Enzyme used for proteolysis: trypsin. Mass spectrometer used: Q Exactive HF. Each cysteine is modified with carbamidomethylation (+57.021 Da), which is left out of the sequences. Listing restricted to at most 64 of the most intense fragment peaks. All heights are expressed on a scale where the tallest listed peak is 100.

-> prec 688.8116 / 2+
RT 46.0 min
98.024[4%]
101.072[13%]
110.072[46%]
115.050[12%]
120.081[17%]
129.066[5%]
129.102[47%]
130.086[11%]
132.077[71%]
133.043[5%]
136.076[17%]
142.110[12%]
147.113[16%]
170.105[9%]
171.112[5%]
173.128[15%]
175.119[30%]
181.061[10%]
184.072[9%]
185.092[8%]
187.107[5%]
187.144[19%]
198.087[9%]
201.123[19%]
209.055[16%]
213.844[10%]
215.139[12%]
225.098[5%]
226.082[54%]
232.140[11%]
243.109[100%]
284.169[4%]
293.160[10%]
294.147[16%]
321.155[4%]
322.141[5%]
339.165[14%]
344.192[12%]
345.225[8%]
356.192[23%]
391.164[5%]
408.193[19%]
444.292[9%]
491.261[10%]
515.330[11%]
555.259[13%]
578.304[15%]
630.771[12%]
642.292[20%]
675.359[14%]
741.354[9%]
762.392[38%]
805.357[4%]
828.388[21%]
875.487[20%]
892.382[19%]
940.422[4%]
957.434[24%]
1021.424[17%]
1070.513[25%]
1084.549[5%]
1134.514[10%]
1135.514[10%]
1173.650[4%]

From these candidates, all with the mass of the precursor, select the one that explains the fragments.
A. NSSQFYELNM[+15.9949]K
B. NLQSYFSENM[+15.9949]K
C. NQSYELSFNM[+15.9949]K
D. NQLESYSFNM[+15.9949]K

Answer: D

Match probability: 99%
Ions assigned: y1 (147.113), y2 (294.147), y3 (408.193), y4 (555.259), y5 (642.292), y6 (805.357), y7 (892.382), y8 (1021.424), y9 (1134.514), b2 (243.109), b3 (356.192), y1-H2O (129.102), y1-NH3 (130.086), y3-CH4SO (344.192), y3-NH3 (391.164), y4-CH4SO (491.261), y6-CH4SO (741.354), y7-CH4SO (828.388), y8-CH4SO (957.434), y9-CH4SO (1070.513), b2-H2O (225.098), b2-NH3 (226.082), b3-NH3 (339.165), imm Q (101.072), imm F (120.081), imm Y (136.076), y9 13C (1135.514)